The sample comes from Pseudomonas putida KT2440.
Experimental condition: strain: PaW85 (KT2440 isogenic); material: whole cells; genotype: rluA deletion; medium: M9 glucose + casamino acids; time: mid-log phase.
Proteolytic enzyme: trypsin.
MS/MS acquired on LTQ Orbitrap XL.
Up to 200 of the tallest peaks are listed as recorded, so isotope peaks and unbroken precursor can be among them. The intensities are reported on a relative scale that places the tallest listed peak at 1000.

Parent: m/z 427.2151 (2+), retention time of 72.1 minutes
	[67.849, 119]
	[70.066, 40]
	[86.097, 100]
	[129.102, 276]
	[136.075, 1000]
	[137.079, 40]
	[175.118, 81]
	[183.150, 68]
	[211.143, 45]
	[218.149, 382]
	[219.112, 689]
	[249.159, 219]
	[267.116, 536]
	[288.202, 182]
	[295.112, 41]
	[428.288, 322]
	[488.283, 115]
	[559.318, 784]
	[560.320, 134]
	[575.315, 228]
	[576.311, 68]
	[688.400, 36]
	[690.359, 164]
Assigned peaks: 175.118 (y1); 288.202 (y2); 488.283 (y4); 559.318 (y5); 690.359 (y6); 295.112 (b2); 267.116 (a2); 86.097 (immonium L/I); 136.075 (immonium Y); 137.079 (immonium Y isotope); 560.320 (y5 isotope)
Assignment: YMAAELR 0.99
Precursor mass error: -0.9 ppm; Backbone bonds with an ion: 5 of 6; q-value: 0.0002; Taxon: Pseudomonas putida